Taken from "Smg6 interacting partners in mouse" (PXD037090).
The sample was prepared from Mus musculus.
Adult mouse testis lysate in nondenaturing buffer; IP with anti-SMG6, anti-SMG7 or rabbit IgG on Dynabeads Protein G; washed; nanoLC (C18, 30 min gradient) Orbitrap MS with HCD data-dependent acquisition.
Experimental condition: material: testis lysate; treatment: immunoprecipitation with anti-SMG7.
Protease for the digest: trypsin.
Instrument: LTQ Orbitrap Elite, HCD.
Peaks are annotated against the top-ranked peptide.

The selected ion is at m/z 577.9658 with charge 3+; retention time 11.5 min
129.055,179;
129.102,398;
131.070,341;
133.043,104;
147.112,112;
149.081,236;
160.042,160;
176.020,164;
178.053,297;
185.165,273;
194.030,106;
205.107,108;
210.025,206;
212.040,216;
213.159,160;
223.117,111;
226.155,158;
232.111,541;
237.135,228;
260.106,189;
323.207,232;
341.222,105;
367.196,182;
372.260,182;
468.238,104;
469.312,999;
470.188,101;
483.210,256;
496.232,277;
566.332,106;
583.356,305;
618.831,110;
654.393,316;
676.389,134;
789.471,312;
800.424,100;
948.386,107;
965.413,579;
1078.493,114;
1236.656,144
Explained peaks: 147.112 y1 +K; 372.260 y3 +PK; 469.312 y4 +P; 583.356 y5 +N; 654.393 y6 +A; 1236.656 y12; 618.831 y12^2; 260.106 b2 +C[+57.0215]V; 496.232 b4 +VH; 965.413 b9; 483.210 b9^2; 1078.493 b10 +L; 129.102 y1-H2O; 566.332 y5-NH3; 133.043 a1; 232.111 a2; 468.238 a4; 226.155 int. PK; 237.135 int. VH; 323.207 int. PPK; 470.188 int. PEAGD
Putative peptide: C[+57.0215]VVHPEAGDLANPPKK (prob. 99%)
Molecular formula: C75H122N22O23S; Share of listed intensity explained: 61%; From protein: Inositol 1,4,5-trisphosphate-gated calcium channel ITPR2 (Itpr2, Q9Z329); Protein positions: 37-52; Organism: Mus musculus; Neutral mass: 1730.876 Da